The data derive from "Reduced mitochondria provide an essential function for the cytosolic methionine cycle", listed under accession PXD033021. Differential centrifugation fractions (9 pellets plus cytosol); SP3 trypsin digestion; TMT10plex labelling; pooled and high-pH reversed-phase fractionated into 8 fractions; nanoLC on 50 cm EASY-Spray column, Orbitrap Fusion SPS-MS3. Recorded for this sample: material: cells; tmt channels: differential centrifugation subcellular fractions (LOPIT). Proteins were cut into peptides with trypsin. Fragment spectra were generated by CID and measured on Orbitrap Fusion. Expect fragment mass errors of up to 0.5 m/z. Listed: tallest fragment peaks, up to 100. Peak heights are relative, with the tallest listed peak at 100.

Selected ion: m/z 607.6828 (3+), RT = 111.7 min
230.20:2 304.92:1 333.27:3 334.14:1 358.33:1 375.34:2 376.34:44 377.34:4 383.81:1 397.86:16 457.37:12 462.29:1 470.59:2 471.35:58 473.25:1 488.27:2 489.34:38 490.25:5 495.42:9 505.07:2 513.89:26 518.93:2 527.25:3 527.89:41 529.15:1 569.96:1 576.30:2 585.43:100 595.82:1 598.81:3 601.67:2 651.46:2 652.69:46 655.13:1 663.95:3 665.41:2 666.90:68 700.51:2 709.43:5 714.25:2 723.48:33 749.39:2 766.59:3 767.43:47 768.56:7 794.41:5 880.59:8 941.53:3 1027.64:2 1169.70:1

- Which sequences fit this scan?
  {"[TMT6plex]-QHLGEFIDYLK[TMT6plex]": "99%"}

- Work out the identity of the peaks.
  333.27 (b4++) | 376.34 (y1+) | 377.34 (y1+ iso1) | 397.86 (b5++) | 471.35 (b6++ or y2-H2O+) | 489.34 (y2+) | 490.25 (y2+ iso1) | 495.42 (b2+) | 513.89 (y6++) | 527.89 (b7++) | 585.43 (b8++) | 652.69 (y3+) | 663.95 (y9++) | 665.41 (b4+) | 666.90 (b9++) | 723.48 (b10++) | 749.39 (y4-H2O+) | 767.43 (y4+) | 768.56 (y4+ iso1) | 794.41 (b5+) | 880.59 (y5+) | 941.53 (b6+)

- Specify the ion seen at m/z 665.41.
  The peak at m/z 665.41 comes from b4+, that is, the first 4 residues (QHLG), charge 1+.

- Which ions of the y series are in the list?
  y1, y2, y3, y4, y5, y6 and y9.

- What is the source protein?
  Profilin (PAPYR_7063, A0ABQ8UHU8), residues 132 to 142.

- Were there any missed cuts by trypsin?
  None.